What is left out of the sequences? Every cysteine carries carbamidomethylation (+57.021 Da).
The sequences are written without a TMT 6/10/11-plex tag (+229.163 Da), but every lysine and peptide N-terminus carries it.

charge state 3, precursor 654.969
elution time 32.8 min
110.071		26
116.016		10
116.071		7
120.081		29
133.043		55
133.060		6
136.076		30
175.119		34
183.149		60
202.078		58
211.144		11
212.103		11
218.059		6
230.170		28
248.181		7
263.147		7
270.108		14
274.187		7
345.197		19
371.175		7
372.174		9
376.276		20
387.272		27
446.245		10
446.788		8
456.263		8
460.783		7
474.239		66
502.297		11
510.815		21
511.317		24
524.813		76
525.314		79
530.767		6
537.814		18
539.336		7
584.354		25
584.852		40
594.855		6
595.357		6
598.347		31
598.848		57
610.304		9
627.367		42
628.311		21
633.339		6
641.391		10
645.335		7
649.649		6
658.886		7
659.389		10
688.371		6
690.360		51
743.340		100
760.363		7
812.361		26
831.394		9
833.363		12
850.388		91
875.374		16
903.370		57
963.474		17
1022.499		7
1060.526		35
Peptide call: DEPGDCPICGMDLVR
Reliability: 99%
PTMs: only the fixed ones; Chemical formula: C77[13C]4H132N21[15N]O28S3; Calculated mass: 1961.8848 Da; Share of listed intensity explained: 45%; Backbone bonds with an ion: 13 of 14; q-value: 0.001; Order taken from the database: P3-G4
What each peak is:
133.043 imm. C(cam)
175.119 y1
230.170 intact tag
270.108 internal PGD
274.187 y2
345.197 b1
371.175 internal CPI
387.272 y3
446.245 a2
474.239 b2
502.297 y4
530.767 y9^2+
610.304 b4-H2O
628.311 b4
633.339 y5
690.360 y6
743.340 b5
833.363 y7-NH3
850.388 y7
875.374 a6
903.370 b6
963.474 y8
1060.526 y9

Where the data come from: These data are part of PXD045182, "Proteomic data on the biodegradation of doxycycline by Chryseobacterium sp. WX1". Taxonomy: Chryseobacterium sp. P567. The sample: strain: WX1; material: cells; time: 24 h; medium: doxycycline degradation medium. Protease for the digest: trypsin. Peptides were fragmented with HCD and the spectra were recorded on Orbitrap Exploris 480.